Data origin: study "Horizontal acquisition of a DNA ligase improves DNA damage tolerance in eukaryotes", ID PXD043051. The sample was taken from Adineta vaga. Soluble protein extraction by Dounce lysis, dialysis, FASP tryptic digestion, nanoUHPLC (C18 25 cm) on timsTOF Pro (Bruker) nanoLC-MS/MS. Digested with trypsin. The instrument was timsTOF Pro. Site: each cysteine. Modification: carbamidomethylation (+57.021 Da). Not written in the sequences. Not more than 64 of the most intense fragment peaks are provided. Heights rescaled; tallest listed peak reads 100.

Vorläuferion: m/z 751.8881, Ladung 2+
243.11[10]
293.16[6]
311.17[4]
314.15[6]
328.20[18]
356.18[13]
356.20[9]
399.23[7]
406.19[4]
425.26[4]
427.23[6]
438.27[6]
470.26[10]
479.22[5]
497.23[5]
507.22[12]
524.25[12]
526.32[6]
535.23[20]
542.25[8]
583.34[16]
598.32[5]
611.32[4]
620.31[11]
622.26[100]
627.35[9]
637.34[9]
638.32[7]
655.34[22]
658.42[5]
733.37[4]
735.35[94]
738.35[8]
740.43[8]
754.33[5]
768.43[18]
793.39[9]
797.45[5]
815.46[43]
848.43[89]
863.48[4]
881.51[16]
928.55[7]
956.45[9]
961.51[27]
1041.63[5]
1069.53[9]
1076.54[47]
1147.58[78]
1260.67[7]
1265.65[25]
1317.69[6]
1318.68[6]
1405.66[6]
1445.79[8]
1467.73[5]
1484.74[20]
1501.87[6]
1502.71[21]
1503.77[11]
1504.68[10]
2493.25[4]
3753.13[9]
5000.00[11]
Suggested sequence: GQGIADLLISECAR [very high]
Molecular formula: C62H107N19O22S
Calculated mass: 1501.7559 Da
Precursor error: +3.8 ppm
Measured neutral mass: 1501.762 Da
Assignments: 243.11 = b(3), 328.20 = a(4), 356.20 = b(4), 399.23 = a(5), 406.19 = y(3), 427.23 = b(5), 524.25 = b(6)-H2O, 535.23 = y(4), 542.25 = b(6), 622.26 = y(5), 627.35 = a(7), 637.34 = b(7)-H2O, 638.32 = b(7)-NH3, 655.34 = b(7), 735.35 = y(6), 740.43 = a(8), 768.43 = b(8), 848.43 = y(7), 863.48 = b(9)-H2O, 881.51 = b(9), 961.51 = y(8), 1076.54 = y(9), 1147.58 = y(10), 1260.67 = y(11), 1317.69 = y(12)